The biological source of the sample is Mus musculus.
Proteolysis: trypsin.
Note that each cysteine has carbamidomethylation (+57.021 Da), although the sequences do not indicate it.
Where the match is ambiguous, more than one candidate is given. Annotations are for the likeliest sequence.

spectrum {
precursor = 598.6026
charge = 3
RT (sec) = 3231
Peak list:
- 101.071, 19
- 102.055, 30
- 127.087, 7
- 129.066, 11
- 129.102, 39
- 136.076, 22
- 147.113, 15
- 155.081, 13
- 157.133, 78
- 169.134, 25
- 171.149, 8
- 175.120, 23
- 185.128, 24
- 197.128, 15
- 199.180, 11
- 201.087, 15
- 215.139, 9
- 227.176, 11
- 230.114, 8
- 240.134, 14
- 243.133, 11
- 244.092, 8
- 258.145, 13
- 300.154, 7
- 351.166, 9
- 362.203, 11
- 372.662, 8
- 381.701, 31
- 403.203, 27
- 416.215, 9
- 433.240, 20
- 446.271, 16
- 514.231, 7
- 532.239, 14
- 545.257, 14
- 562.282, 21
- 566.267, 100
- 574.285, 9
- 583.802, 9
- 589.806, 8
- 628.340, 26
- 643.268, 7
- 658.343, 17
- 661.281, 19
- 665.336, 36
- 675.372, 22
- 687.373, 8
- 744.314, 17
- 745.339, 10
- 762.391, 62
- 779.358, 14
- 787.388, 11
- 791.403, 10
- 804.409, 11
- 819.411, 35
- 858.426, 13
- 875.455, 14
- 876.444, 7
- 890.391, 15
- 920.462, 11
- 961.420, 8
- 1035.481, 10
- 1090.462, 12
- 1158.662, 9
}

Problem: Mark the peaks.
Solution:
| m/z | ion |
|---|---|
| 175.120 | y1 |
| 403.203 | y3 |
| 566.267 | y4 |
| 665.336 | y5 |
| 762.391 | y6 |
| 381.701 | y6++ |
| 819.411 | y7 |
| 920.462 | y8 |
| 1035.481 | y9 |
| 185.128 | b2 |
| 300.154 | b3 |
| 157.133 | a2 |
| 127.087 | internal GP-CO |
| 155.081 | internal GP |
| 169.134 | internal PV-CO |
| 197.128 | internal PV |
| 244.092 | internal NE |
| 102.055 | imm E |
| 136.076 | imm Y |

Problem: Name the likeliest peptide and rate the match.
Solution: AIDSNEEDTGPVYNNR
Match confidence: 0.99

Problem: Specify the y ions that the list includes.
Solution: y1, y3, y4, y5, y6, y7, y8 and y9.

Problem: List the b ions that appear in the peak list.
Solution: b2 and b3.

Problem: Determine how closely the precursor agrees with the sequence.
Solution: We calculate m/z 598.6027, so the error is -0.2 ppm.

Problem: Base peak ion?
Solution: That peak, m/z 566.267, is y4: the last 4 residues (YNNR), charge 1+.